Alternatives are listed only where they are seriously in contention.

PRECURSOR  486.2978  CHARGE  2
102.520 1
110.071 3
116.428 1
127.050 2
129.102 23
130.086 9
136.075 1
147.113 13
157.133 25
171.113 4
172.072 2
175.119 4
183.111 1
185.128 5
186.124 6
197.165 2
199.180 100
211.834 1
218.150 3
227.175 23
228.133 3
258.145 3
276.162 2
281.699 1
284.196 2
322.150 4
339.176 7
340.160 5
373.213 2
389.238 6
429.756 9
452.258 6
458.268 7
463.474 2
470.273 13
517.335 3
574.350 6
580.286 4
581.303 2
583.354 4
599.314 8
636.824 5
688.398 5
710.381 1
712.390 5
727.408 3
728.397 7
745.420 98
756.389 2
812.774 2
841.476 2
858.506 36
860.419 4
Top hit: ILGNGKLEK, high
PTMs: none; Share of listed intensity explained: 74%; Bonds covered: 7 of 8; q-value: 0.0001; Protein: Large ribosomal subunit protein uL15 (rplO, P19946); Location: 111-119; Measured neutral mass: 970.581 Da; Order not fixed by the main ion series: L7-E8
Peak assignments: 147.11 (y1+); 389.24 (y3+); 517.34 (y4+); 574.35 (y5+); 688.40 (y6+); 745.42 (y7+); 373.21 (y7++); 858.51 (y8+); 429.76 (y8++); 227.18 (b2+); 284.20 (b3+); 583.35 (b6+); 129.10 (y1-H2O+); 130.09 (y1-NH3+); 258.15 (y2-H2O+); 727.41 (y7-H2O+); 728.40 (y7-NH3+); 841.48 (y8-NH3+); 199.18 (a2+); 171.11 (int. LG); 172.07 (int. GN); 186.12 (int. GK)

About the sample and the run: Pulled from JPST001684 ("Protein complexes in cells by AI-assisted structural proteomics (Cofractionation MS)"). The sample analysed here came from Bacillus subtilis subsp. subtilis str. 168. The peptides result from digestion with trypsin. Data acquired on Q Exactive.